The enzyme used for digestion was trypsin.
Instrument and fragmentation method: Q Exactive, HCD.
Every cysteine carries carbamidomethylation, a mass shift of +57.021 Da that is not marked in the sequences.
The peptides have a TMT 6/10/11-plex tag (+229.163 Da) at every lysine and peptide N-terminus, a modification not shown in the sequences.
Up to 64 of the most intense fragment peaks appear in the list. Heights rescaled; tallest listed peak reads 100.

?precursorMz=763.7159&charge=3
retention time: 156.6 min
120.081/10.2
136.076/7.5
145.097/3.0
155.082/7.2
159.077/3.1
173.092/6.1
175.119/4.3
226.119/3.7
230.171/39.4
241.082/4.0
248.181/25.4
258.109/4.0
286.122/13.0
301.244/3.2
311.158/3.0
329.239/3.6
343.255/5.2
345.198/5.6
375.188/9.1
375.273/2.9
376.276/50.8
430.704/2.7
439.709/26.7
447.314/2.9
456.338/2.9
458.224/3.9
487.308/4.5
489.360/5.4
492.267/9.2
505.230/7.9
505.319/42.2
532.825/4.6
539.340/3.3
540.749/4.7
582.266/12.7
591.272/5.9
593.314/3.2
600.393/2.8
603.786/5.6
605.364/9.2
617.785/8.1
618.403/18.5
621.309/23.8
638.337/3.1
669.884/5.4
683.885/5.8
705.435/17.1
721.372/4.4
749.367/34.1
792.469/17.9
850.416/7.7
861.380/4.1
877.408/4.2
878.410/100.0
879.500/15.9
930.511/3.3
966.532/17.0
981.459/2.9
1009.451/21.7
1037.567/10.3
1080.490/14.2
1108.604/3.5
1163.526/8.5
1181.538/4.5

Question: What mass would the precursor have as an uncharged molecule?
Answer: Applying (m/z − 1.00728) × 3 yields 2288.126 Da.

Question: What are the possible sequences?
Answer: DFEQEMATAASSSSLEK
Match probability: 99%

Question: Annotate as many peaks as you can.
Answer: 120.08 = F immonium; 145.10 = int AT-CO; 155.08 = int AT-H2O; 159.08 = int AS; 173.09 = int AT; 230.17 = intact tag; 258.11 = int EQ; 345.20 = b1; 375.19 = int SSSL; 376.28 = y1; 487.31 = y2-H2O; 492.27 = b2; 505.32 = y2; 593.31 = a3; 600.39 = y3-H2O; 618.40 = y3; 621.31 = b3; 705.44 = y4; 721.37 = a4; 749.37 = b4; 792.47 = y5; 850.42 = a5; 861.38 = b5-NH3; 878.41 = b5; 879.50 = y6; 966.53 = y7; 981.46 = a6; 1009.45 = b6; 1037.57 = y8; 1080.49 = b7; 1108.60 = y9; 1163.53 = b8-H2O; 1181.54 = b8

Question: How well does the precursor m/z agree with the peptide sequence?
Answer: theoretical_mz=763.7155; error=+0.5 ppm.

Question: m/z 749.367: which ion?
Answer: Ion: b4. m/z: 749.367. Corresponds to the first 4 residues (DFEQ), charge 1+.